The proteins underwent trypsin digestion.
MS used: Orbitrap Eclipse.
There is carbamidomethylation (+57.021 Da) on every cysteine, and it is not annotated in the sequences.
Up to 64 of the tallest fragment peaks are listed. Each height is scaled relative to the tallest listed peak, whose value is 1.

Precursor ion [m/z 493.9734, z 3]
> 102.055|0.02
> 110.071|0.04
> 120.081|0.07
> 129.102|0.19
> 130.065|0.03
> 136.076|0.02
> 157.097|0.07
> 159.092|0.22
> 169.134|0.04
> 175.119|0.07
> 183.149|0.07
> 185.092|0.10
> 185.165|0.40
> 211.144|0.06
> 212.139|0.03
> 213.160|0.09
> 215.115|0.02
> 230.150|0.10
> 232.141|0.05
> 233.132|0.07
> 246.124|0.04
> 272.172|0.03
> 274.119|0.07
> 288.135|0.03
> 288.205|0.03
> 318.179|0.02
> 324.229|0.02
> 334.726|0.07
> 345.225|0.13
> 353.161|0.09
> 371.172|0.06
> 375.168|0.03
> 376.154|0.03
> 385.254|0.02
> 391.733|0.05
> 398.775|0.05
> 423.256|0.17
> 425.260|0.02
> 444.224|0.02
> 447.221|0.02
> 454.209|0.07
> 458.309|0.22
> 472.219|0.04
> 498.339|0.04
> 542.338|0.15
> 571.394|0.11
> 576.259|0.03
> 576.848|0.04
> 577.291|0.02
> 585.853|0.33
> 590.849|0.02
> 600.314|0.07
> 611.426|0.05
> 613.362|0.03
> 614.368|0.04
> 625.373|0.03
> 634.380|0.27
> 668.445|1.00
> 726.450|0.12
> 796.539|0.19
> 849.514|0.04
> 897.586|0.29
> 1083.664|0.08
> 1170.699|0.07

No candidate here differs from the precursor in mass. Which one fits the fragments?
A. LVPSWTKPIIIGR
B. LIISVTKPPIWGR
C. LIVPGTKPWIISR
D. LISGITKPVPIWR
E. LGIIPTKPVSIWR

Best fit: A
Matched b and y ion counts: 16 for A, 2 for B, 1 for C, 1 for D and 1 for E.

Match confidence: 0.99
Ions assigned:
y(1)	175.12
y(2)	232.14
y(3)	345.23
y(4)	458.31
y(5)	571.39
y(6)	668.45
y(6)²⁺	334.73
y(7)	796.54
y(7)²⁺	398.78
y(8)	897.59
y(9)	1083.66
y(9)²⁺	542.34
y(10)	1170.70
y(10)²⁺	585.85
y(11)²⁺	634.38
y(11)³⁺	423.26
b(2)	213.16
y(2)-NH3	215.12
y(10)-H2O²⁺	576.85
y(11)-H2O²⁺	625.37
a(2)	185.17
internal PS-CO	157.10
internal PI-CO	183.15
internal PS	185.09
internal PI	211.14
internal TK-H2O	212.14
internal TK	230.15
internal SW-CO	246.12
internal SW	274.12
internal WT	288.14
internal PII	324.23
internal PSW-H2O	353.16
internal PSW	371.17
internal SWT	375.17
internal PSWT	472.22
internal PSWTK	600.31
imm(W)	159.09